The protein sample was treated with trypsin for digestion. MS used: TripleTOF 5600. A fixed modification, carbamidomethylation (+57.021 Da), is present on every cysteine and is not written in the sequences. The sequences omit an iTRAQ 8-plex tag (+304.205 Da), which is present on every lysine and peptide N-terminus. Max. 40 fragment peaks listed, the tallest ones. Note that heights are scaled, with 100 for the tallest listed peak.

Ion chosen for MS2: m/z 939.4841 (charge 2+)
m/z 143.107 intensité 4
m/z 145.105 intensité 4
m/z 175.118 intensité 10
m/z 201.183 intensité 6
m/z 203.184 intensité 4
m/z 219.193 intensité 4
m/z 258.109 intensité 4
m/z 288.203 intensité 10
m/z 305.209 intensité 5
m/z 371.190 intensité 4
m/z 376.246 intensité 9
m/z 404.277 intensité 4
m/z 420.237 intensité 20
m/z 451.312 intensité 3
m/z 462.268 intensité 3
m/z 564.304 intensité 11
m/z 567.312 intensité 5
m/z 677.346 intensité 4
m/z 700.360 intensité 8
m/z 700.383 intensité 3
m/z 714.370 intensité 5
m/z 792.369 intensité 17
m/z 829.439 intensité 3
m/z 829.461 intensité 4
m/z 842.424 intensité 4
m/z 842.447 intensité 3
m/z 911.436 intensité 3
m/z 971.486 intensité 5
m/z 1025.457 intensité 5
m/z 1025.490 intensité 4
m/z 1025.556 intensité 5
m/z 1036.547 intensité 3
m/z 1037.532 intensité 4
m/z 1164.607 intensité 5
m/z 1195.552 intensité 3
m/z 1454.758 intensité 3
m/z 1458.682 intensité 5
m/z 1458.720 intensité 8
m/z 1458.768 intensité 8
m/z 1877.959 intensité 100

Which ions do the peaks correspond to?
175.118,y_1 +R
288.203,y_2 +L
1036.547,y_9
1164.607,y_10 +Q
1458.720,y_12 +FF
420.237,b_1 +D
567.312,b_2 +F
714.370,b_3 +F
842.424,b_4 +Q
911.436,b_5-18
1877.959,prec
305.209,tag ion

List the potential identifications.
DFFQSYGNVVELR (prob. 0.99)

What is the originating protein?
G3BP stress granule assembly factor 1 (G3BP1, A0ABI7ZPH9), residues 367 to 379.